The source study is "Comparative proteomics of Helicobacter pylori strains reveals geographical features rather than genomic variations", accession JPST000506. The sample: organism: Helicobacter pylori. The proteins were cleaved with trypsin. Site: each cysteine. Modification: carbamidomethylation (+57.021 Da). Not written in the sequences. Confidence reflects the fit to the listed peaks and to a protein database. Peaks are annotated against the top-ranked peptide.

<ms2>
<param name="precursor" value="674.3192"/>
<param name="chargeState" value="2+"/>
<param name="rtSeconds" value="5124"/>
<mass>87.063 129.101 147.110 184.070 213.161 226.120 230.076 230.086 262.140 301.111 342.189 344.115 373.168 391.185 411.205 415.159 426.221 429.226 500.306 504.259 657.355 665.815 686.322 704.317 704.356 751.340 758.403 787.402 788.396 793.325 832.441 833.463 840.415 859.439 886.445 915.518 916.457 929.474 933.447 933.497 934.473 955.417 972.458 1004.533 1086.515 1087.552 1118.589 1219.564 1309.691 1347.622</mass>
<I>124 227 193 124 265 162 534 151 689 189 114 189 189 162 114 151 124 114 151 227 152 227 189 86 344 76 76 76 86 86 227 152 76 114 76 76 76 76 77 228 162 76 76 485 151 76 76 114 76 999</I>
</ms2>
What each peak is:
y2 262.14
y3 391.19
y4 504.26
y6 704.36
y7 832.44
y8 933.50
y9 1004.53
y10 1118.59
b2 230.08
b3 344.12
b4 415.16
b10 1086.52
y3-H2O 373.17
y6-H2O 686.32
y8-NH3 916.46
precursor-NH3++ 665.82
Likeliest peptide: NDNATKAELEDK, probability 99%
Modifications: none
Formula: C54H90N16O24
Calculated monoisotopic mass: 1346.6314 Da
Protein: Chaperone protein DnaK (dnaK, P55994)